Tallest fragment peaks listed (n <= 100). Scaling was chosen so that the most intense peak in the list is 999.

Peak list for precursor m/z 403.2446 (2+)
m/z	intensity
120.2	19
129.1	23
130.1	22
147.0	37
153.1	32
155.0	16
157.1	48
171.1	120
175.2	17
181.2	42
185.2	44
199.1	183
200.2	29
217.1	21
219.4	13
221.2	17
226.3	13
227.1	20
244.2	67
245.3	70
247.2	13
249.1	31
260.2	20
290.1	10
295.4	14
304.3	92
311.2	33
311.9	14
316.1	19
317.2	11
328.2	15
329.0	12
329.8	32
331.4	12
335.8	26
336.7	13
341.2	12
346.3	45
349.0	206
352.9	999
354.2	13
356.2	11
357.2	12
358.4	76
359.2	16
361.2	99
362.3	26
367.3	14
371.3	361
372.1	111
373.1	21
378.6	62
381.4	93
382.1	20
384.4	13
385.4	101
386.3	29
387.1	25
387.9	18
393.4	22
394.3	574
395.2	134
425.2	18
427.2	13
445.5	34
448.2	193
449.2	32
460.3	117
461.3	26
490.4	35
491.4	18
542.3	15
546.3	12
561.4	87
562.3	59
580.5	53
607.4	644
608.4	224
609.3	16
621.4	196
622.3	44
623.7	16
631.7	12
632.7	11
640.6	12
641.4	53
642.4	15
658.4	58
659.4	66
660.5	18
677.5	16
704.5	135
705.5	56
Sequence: TPFVTLK
Match confidence: 99%
Mods: none
Chemical formula: C39H64N8O10
Monoisotopic mass: 804.4745 Da
Precursor mass error: +0.1 ppm
Intensity explained: 54%
Source protein: Riboflavin biosynthesis protein RibD (HNR31_000058, A0A7W0BWE1)
Protein's organism: Thermaerobacillus caldiproteolyticus
Order not shown by the fragments: T5-L6
Marked peaks: 147.0 y1 +K, 361.2 y3 +TL, 460.3 y4 +V, 607.4 y5 +F, 304.3 y5 2+, 704.5 y6 +P, 352.9 y6 2+, 199.1 b2 +TP, 346.3 b3 +F, 659.4 b6 +VTL, 181.2 b2-H2O, 641.4 b6-H2O, 171.1 a2, 394.3 prec-H2O 2+, 362.3 y3 iso1, 461.3 y4 iso1, 608.4 y5 iso1, 642.4 b6-H2O iso1, 660.5 b6 iso1, 705.5 y6 iso1

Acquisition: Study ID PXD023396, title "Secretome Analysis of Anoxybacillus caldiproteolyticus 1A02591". Organism: Thermaerobacillus caldiproteolyticus. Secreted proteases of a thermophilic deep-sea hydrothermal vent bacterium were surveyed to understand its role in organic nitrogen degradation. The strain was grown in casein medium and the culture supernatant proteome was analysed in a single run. Sample conditions: strain: 1A02591; material: culture supernatant (secretome); medium: casein medium (0.3% casein, 0.2% yeast extract, artificial seawater, pH 7.5); time: 12 h growth at 55°C; extract: TCA/acetone precipitated proteins, trypsin digest; genome: JAEILW000000000. The digest was prepared with trypsin. How were the spectra acquired? On LTQ Orbitrap Elite, using CID. MS2 resolution: low (0.5 m/z tolerance).